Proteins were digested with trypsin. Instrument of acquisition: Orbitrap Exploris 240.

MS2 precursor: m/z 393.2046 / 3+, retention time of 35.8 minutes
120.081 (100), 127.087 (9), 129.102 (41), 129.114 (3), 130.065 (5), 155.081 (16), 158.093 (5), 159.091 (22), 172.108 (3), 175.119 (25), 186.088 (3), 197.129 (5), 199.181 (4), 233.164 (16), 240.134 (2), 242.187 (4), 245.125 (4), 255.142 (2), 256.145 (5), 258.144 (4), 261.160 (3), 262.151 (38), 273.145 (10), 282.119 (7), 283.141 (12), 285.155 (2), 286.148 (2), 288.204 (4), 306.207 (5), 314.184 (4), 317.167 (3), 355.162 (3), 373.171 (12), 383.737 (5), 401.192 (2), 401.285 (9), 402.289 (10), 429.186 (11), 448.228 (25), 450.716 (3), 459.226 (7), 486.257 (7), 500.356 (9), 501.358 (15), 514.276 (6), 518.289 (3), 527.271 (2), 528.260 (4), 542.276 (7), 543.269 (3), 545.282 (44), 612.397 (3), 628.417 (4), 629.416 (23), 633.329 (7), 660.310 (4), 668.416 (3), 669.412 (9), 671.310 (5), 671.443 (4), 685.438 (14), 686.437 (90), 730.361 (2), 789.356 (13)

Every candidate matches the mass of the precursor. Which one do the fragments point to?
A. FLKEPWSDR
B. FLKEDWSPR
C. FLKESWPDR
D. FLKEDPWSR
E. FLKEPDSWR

The answer is FLKEDPWSR, option D.

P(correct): 0.99
Explained peaks: y1+ (175.119) | y2+ (262.151) | y3+ (448.228) | y4+ (545.282) | y4++ (273.145) | y5+ (660.310) | y6+ (789.356) | y7++ (459.226) | b2+ (261.160) | b4+ (518.289) | b5+ (633.329) | b5++ (317.167) | y1-NH3+ (158.093) | y2-NH3+ (245.125) | y4-H2O+ (527.271) | y4-NH3+ (528.260) | y7-NH3++ (450.716) | a2+ (233.164) | int(KE-H2O) (240.134) | int(LK) (242.187) | int(KE) (258.144) | int(KED-H2O) (355.162) | int(KED) (373.171) | int(LKED) (486.257) | immonium F (120.081) | immonium R (129.114) | immonium W (159.091)